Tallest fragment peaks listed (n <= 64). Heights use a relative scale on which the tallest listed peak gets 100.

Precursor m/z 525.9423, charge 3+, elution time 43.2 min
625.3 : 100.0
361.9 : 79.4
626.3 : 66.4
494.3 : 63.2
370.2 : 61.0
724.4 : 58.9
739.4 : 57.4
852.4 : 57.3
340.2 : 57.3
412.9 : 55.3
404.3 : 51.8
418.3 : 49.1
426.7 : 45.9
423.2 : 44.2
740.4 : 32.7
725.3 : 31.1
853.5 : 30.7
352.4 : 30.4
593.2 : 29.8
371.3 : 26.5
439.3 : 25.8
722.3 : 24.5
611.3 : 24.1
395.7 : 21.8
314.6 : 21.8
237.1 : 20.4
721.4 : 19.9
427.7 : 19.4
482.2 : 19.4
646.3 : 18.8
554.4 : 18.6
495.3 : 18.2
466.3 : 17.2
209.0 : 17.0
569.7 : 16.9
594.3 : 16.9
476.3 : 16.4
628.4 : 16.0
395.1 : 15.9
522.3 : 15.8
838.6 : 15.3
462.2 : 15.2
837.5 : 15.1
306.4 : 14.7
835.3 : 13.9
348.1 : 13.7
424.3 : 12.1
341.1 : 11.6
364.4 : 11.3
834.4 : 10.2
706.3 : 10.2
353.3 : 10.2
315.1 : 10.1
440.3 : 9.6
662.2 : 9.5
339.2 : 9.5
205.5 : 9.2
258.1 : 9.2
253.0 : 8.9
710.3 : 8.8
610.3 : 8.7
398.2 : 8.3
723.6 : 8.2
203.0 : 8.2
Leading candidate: KTHDEQLVADVHAL
Reliability: 99%
Mods: none
Chemical formula: C68H110N20O23
Monoisotopic mass: 1574.8053 Da
Precursor error: -0.1 ppm
Bonds covered: 9 of 13
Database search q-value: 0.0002
Precursor neutral mass: 1574.805 Da
Specificity: one end was not made by the enzyme
Residues whose order the peaks leave open: K1-D4, A13-L14
Ions assigned: y2 = 203.0, y3 = 340.2, y4 = 439.3, y5 = 554.4, y6 = 625.3, y8 = 837.5, b4 = 482.2, b5 = 611.3, b5 2+ = 306.4, b6 = 739.4, b6 2+ = 370.2, b7 = 852.4, b7 2+ = 426.7, b8 2+ = 476.3, b11 3+ = 412.9, b6-NH3 = 722.3, y7 or y13 2+ = 724.4, y4 M+1 = 440.3, b6 M+1 = 740.4, b7 M+1 = 853.5

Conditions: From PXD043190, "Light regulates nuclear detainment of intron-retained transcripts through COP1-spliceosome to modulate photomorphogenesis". The origin of the sample is Arabidopsis thaliana. Sample details: genotype: DCS6 overexpression (YFP tag); treatment: immunoprecipitation bait DCS6 (YFP tag). The proteins were cleaved with trypsin. The fragmentation method was HCD, and the measurements were made on Orbitrap Fusion. Fragment masses are of low resolution, good to about 0.5 m/z.